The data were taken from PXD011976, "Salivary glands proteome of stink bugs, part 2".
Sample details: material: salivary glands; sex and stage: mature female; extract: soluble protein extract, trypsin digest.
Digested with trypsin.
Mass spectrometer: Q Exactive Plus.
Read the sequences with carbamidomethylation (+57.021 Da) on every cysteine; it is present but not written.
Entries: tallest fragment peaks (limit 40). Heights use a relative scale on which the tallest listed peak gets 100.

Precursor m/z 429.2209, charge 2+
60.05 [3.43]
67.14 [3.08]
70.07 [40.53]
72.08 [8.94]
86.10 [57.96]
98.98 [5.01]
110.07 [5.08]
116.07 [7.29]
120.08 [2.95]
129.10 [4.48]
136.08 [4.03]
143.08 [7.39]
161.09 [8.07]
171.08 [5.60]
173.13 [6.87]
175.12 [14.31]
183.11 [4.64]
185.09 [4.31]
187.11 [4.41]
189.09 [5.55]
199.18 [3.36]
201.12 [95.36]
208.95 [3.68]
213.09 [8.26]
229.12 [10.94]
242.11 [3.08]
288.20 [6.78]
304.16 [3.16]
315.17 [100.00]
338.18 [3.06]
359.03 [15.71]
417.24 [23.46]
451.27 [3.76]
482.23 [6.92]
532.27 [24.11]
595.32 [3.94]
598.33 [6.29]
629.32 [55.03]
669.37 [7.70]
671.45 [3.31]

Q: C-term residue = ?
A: R, that is, arginine.

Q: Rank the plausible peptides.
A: DLPDLER
Match confidence: 0.99

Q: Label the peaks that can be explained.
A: 175.12 [y(1)], 304.16 [y(2)], 417.24 [y(3)], 532.27 [y(4)], 629.32 [y(5)], 315.17 [y(5)(2+)], 229.12 [b(2)], 201.12 [a(2)], 185.09 [internal-PD-28], 213.09 [internal-PD], 70.07 [imm(P)], 86.10 [imm(L/I)]

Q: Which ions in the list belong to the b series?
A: b2.

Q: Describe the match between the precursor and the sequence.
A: The expected m/z is 429.2218, making the error -2.1 ppm.

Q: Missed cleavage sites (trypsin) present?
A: Missed cleavages: none.

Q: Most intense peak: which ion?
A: m/z 315.17 is labelled y(5)(2+), which refers to the last 5 residues (PDLER), charge 2+.